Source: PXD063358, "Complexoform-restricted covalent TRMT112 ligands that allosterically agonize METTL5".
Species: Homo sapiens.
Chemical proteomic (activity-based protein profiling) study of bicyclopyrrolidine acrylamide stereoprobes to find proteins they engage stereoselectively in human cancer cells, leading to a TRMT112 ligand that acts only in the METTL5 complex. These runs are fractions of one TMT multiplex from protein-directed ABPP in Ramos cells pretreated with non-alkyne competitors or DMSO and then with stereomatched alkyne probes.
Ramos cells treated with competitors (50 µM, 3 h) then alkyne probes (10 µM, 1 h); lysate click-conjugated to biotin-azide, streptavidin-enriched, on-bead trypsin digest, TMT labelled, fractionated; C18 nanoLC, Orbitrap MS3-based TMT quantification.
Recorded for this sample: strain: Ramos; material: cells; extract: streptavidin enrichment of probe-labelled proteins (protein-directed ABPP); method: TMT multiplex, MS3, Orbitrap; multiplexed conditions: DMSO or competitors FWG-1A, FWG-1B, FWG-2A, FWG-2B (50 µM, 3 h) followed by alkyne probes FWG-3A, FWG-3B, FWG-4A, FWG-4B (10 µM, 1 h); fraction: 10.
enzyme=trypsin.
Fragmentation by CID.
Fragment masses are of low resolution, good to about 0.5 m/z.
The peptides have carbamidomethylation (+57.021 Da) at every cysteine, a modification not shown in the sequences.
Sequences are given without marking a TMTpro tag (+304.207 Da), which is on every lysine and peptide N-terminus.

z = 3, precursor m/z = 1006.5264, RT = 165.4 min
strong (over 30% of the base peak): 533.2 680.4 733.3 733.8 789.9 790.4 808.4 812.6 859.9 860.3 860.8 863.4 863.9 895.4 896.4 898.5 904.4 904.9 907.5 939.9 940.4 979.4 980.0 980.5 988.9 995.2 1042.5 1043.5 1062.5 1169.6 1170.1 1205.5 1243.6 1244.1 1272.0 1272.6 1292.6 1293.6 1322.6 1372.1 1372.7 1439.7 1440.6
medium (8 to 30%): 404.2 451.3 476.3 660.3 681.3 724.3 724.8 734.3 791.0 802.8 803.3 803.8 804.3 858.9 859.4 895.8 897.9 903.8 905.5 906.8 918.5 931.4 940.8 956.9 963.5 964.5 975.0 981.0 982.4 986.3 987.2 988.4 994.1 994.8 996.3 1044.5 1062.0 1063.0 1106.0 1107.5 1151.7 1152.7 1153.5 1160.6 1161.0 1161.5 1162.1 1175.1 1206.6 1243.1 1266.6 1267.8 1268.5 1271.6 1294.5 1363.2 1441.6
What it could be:
  HLPNLLDETQIFSYFSQFGTVTR | almost certain
Modified residues: only the fixed ones | Share of listed intensity explained: 34% | Cleavages seen: 13 of 22 | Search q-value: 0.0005 | From protein: MKI67 FHA domain-interacting nucleolar phosphoprotein (NIFK, Q9BYG3) | Location: 51-73
Peak identities:
mz,ion
476.3,y(4)
533.2,y(5)
680.4,y(6)
808.4,y(7)
895.4,y(8)
1042.5,y(9)
1205.5,y(10)
1292.6,y(11)
1439.7,y(12)
1107.5,b(7)
733.3,b(10)^2
789.9,b(11)^2
863.4,b(12)^2
988.9,b(14)^2
1062.5,b(15)^2
1106.0,b(16)^2
1170.1,b(17)^2
1243.6,b(18)^2
1272.0,b(19)^2
1322.6,b(20)^2
1372.1,b(21)^2
1160.6,b(17)-H2O^2
681.3,y(6) M+1
1206.6,y(10) M+1
1440.6,y(12) M+1